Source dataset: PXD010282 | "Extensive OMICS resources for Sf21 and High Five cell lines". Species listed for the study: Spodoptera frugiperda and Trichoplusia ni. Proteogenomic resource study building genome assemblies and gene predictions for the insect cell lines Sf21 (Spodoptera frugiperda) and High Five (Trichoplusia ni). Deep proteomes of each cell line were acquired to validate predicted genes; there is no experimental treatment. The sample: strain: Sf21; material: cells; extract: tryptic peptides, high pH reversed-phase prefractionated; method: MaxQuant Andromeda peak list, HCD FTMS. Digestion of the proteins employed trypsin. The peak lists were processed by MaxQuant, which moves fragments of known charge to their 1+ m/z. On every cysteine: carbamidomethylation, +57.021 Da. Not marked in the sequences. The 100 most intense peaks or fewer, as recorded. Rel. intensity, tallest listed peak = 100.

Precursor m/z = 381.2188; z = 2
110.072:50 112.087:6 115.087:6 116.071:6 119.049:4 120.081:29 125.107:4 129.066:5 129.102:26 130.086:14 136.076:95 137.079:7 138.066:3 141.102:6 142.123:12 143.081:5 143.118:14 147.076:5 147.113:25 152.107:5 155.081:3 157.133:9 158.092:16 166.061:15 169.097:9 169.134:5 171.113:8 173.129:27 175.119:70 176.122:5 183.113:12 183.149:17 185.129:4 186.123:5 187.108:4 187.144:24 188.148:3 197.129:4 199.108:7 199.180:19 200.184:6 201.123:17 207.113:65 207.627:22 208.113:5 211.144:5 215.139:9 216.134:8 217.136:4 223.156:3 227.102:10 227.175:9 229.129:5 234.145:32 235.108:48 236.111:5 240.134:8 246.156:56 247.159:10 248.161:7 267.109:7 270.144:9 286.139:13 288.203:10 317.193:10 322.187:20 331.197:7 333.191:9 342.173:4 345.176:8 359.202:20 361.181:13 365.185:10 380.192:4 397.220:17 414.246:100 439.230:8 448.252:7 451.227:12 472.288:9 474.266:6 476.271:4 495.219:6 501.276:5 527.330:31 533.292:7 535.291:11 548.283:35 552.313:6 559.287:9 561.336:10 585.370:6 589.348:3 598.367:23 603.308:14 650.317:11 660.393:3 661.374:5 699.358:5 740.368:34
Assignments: 175.119 y1, 246.156 y2, 317.193 y3, 414.246 y4, 207.627 y4^2+, 527.330 y5, 598.367 y6, 235.108 b2, 158.092 y1-NH3, 229.129 y2-NH3, 397.220 y4-NH3, 207.113 a2, 240.134 int(PAA), 112.087 immonium R-NH3, 136.076 immonium Y, 137.079 immonium Y M+1, 176.122 y1 M+1, 236.111 b2 M+1, 247.159 y2 M+1
Hits: {"YALPAAR": "99%"}
Modifications: none; Elemental formula: C35H56N10O9; Mass error: -0.2 ppm; Share of listed intensity explained: 41%; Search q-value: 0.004; Neutral mass: 760.423 Da